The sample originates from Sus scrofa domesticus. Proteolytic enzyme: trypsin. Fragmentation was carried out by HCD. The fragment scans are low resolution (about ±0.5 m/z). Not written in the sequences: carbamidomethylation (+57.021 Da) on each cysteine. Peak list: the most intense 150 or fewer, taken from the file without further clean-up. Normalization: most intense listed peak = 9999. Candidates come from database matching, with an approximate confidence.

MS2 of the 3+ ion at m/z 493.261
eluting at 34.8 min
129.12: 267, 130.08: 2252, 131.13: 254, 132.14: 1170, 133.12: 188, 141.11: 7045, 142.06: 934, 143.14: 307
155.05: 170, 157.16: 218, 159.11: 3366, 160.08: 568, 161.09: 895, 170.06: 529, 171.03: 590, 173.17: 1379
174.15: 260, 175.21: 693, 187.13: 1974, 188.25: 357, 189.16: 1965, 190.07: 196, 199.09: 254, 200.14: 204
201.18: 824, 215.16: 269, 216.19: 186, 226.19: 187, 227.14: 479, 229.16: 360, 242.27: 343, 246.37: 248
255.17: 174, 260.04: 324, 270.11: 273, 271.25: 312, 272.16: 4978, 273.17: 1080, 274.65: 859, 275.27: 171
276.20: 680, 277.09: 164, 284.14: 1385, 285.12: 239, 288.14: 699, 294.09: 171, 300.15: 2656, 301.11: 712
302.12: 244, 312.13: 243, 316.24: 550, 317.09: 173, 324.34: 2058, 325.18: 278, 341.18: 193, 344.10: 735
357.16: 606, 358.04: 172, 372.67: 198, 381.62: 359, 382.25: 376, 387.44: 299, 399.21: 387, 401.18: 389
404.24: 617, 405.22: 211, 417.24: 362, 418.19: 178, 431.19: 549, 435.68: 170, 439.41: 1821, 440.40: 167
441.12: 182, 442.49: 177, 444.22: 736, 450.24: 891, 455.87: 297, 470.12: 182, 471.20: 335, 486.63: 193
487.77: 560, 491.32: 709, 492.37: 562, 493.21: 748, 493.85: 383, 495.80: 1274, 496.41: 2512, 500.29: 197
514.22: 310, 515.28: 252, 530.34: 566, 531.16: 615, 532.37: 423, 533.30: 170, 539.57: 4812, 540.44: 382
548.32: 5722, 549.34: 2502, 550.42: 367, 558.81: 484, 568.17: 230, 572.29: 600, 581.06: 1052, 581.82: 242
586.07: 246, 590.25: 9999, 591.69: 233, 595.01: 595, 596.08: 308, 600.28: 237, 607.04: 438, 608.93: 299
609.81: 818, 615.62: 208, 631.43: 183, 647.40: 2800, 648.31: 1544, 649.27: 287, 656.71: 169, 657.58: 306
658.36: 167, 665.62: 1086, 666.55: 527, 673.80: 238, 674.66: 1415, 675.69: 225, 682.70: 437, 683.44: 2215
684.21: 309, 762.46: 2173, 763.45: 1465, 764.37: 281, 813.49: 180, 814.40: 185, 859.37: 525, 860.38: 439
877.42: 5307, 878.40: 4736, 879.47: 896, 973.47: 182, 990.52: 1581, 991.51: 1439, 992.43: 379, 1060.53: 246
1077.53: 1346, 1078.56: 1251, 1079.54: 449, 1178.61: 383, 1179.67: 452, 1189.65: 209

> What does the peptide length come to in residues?
Residues: 13.

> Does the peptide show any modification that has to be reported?
No.

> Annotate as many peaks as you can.
590.25 (y11++), 548.32 (y5), 877.42 (y8), 272.16 (a2), 539.57 (y10++), 159.11 (imm. W), 647.40 (y6), 300.15 (b2), 549.34 (y5 isotope), 762.46 (y7), 324.34 (y6++), 439.41 (y8++), 990.52 (y9), 648.31 (y6 isotope), 1077.53 (y10), 495.80 (y9++), 274.65 (y5++), 175.21 (y1), 276.20 (y2), 404.24 (y3), 401.18 (b3), 1178.61 (y11), 405.22 (y3 isotope)

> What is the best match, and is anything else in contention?
IWTSIDDVGSKTR
Confidence in the match: confident